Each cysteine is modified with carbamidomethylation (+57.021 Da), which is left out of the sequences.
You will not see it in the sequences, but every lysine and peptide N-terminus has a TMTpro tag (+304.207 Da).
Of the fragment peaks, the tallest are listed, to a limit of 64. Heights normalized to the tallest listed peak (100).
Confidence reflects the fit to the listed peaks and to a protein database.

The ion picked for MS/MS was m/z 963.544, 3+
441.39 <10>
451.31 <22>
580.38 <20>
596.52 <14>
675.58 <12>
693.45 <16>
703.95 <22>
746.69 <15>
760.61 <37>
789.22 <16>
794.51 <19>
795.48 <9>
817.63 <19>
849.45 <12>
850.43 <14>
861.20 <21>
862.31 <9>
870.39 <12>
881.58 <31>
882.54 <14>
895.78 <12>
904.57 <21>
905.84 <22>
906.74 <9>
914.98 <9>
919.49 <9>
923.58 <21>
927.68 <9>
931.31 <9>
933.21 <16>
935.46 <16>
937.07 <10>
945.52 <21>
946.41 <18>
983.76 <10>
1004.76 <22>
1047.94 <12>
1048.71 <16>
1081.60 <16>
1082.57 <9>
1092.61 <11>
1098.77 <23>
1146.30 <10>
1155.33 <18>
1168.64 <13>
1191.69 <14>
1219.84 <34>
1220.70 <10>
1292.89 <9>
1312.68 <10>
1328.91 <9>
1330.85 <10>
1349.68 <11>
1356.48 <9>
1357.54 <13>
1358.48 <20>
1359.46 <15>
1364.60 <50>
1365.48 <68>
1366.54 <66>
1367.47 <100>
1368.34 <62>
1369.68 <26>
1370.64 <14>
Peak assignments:
m/z 451.31: y1 +K
m/z 580.38: y2 +E
m/z 693.45: y3 +L
m/z 794.51: y4 +T
m/z 923.58: y5 +E
m/z 1081.60: y7 +GT
m/z 1168.64: y8 +S
m/z 1312.68: y10 +GS
m/z 1369.68: y11 +G
m/z 849.45: y15++
m/z 927.68: y17++ +GV
m/z 1004.76: y19++ +PG
m/z 881.58: b3 +GSK
m/z 441.39: b3++
m/z 1092.61: b6 +PGG
m/z 1191.69: b7 +V
m/z 596.52: b7++
m/z 675.58: b9++ +GT
m/z 703.95: b10++ +G
m/z 760.61: b11++ +L
m/z 789.22: b12++ +G
m/z 817.63: b13++ +G
m/z 861.20: b14++ +S
m/z 904.57: b15++ +S
m/z 933.21: b16++ +G
m/z 983.76: b17++ +T
m/z 1098.77: b19++ +ET
m/z 1155.33: b20++ +L
m/z 1219.84: b21++ +E
m/z 1146.30: b20-H2O++
m/z 795.48: y4 13C
m/z 882.54: b3 13C
m/z 1082.57: y7 13C
m/z 1370.64: y11 13C
Proposed peptide: GSKPGGVGTGLGGSSGTETLEK 99%
Elemental formula: C105[13C]21H213N27[15N]6O42 | Calculated monoisotopic mass: 2887.6073 Da | Explained intensity: 47% | Cleavages seen: 17 of 21 | Species: Homo sapiens

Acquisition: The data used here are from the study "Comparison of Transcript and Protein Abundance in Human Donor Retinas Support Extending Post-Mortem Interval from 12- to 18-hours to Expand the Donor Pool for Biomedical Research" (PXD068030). Species sampled: Homo sapiens. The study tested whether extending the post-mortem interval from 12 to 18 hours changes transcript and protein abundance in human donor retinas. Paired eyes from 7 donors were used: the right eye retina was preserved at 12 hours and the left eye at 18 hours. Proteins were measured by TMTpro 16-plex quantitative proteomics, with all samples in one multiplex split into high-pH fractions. Conditions of this sample: material: retina (macular punch inferior to fovea); mixed in multiplex: post-mortem interval 12 h and 18 h, 7 donors; fraction: high pH fraction 24% acetonitrile. Digestion protease: trypsin. MS instrument: Orbitrap Eclipse | fragmentation: CID. Fragment masses are of low resolution, good to about 0.5 m/z.